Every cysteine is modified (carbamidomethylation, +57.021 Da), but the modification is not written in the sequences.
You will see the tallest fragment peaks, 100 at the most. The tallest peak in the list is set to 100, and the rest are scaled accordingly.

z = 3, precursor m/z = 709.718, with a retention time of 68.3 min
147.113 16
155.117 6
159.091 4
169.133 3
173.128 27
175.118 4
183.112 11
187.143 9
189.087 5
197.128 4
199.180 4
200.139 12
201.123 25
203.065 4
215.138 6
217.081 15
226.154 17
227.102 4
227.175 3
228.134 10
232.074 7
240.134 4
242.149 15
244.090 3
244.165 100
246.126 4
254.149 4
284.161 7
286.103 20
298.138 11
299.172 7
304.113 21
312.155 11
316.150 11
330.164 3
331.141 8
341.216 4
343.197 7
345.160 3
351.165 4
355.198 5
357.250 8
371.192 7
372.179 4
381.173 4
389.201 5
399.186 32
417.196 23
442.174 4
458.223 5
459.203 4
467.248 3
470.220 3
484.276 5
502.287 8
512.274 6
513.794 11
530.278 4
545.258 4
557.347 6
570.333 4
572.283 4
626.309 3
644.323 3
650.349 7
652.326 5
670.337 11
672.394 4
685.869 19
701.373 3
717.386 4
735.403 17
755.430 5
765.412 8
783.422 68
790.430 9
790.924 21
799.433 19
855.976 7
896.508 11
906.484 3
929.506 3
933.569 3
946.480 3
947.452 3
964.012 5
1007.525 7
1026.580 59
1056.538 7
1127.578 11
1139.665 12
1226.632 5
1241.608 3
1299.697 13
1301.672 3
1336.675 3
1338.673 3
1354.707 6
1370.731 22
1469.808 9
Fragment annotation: 147.113 is y1, 173.128 is a2, 183.112 is b2-H2O, 187.143 is int TI-CO, 189.087 is int DT-CO, 197.128 is int TI-H2O, 199.180 is int LL-CO, 200.139 is int QV-CO, 201.123 is b2, 203.065 is int SD, 215.138 is int TI, 217.081 is int DT, 226.154 is y2-H2O, 227.102 is int PE, 227.175 is int LL, 228.134 is int QV, 232.074 is int AC, 242.149 is int IQ, 244.165 is y2, 286.103 is int SDT-H2O, 298.138 is b3-H2O, 299.172 is int QVA, 304.113 is int SDT, 312.155 is int DTI-H2O, 316.150 is b3, 330.164 is int DTI, 331.141 is int VAC, 341.216 is int IQV, 343.197 is int TIQ, 345.160 is int ACL, 355.198 is int PEK, 357.250 is y3, 389.201 is a4, 399.186 is b4-H2O, 417.196 is b4, 458.223 is int DTIQ, 459.203 is int QVAC, 470.220 is int PEKD, 502.287 is a5, 512.274 is b5-H2O, 513.794 is y9++, 530.278 is b5, 570.333 is y10++, 650.349 is y11++, 670.337 is int PEKDSL, 672.394 is y6, 685.869 is y12++, 735.403 is y13++, 790.430 is y14-H2O++, 790.924 is y14-NH3++, 799.433 is y14++, 855.976 is y15++, 964.012 is y17++, 1007.525 is y18++, 1026.580 is y9, 1139.665 is y10, 1299.697 is y11, 1370.731 is y12, 1469.808 is y13
Rank 1: LSDTIQVACLPEKDSLLPK
Confidence: 0.99
Lower-ranked matches: n/a
Elemental formula: C93H159N23O31S; Calculated mass: 2126.1293 Da; Backbone bonds with an ion: 14 of 18; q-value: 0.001; Order not fixed by the main ion series: P11-K13, D14-L16

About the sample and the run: Conditions of this sample: organism: human gut metagenome; material: feces; clinical group: healthy; extract: protein fraction from sequential DNA/RNA/protein extraction, in-gel tryptic digest. Proteolysis was carried out with trypsin. The data come from Q Exactive HF.